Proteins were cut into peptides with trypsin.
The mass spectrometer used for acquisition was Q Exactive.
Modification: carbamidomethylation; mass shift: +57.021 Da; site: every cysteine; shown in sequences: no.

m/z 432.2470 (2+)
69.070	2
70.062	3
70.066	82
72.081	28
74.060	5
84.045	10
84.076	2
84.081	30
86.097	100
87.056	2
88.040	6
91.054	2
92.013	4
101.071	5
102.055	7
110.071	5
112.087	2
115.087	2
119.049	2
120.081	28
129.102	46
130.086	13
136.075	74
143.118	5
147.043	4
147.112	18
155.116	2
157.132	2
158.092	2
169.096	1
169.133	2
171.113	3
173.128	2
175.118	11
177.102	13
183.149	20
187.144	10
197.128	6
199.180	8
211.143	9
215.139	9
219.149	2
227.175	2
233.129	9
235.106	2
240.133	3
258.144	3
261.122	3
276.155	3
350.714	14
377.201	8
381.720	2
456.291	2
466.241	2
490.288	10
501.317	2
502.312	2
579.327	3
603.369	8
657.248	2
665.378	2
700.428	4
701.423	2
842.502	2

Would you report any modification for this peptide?
None.

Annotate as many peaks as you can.
y1 = 147.112, y2 = 276.155, y3 = 377.201, y4 = 490.288, y5 = 603.369, y6^2+ = 350.714, b2 = 261.122, y1-H2O = 129.102, y1-NH3 = 130.086, y2-H2O = 258.144, a2 = 233.129, int(PI-CO) = 183.149, int(LT-CO) = 187.144, int(LT-H2O) = 197.128, int(IL-CO) = 199.180, int(PI) = 211.143, int(LT) = 215.139, int(IL) = 227.175, Imm-P = 70.066, Imm-T = 74.060, Imm-E-H2O = 84.045, Imm-K-NH3 = 84.081, Imm-L/I = 86.097, Imm-E = 102.055, Imm-Y = 136.075

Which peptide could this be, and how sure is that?
1) YPILTEK [99%]

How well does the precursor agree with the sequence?
The calculated m/z equals 432.2473; accordingly, the error equals -0.7 ppm.

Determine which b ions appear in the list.
b2.

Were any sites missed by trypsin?
Count: 0.

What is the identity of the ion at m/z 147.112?
m/z 147.112 represents y1, namely the last residue (K), charge 1+.